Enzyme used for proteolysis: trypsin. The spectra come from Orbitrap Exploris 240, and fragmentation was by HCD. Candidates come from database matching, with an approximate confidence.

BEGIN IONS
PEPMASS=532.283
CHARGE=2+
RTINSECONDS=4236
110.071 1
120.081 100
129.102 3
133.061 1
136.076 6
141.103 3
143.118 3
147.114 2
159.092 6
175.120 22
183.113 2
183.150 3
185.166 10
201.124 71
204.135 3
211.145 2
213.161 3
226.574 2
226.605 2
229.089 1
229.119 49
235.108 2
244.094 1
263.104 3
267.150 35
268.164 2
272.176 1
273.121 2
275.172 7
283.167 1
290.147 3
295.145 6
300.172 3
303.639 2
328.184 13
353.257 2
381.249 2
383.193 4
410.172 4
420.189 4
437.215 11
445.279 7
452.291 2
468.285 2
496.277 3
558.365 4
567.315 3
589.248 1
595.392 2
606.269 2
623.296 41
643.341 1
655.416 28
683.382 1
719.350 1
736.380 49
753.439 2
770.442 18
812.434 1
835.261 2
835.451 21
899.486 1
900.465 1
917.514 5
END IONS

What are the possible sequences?
DLVLWFDR (0.99)

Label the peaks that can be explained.
- Imm-F, 120.081
- Imm-W, 159.092
- y1, 175.120
- internal-LV-CO, 185.166
- a2, 201.124
- internal-LV, 213.161
- b2, 229.119
- internal-FD-CO, 235.108
- internal-FD, 263.104
- internal-LW-CO, 272.176
- y2-NH3, 273.121
- y2, 290.147
- internal-LW, 300.172
- y4-NH3²⁺, 303.639
- b3, 328.184
- y3-NH3, 420.189
- y3, 437.215
- y4-NH3, 606.269
- y4, 623.296
- y5-NH3, 719.350
- y5, 736.380
- y6, 835.451
Probably co-isolated: FFDPLGLAGK/2 at m/z 532.79, with y1 147.114, y2 204.135, y3 275.172, b2 295.145, b3 410.172, y5 445.279, y6 558.365, y7 655.416, y8 770.442, y9 917.514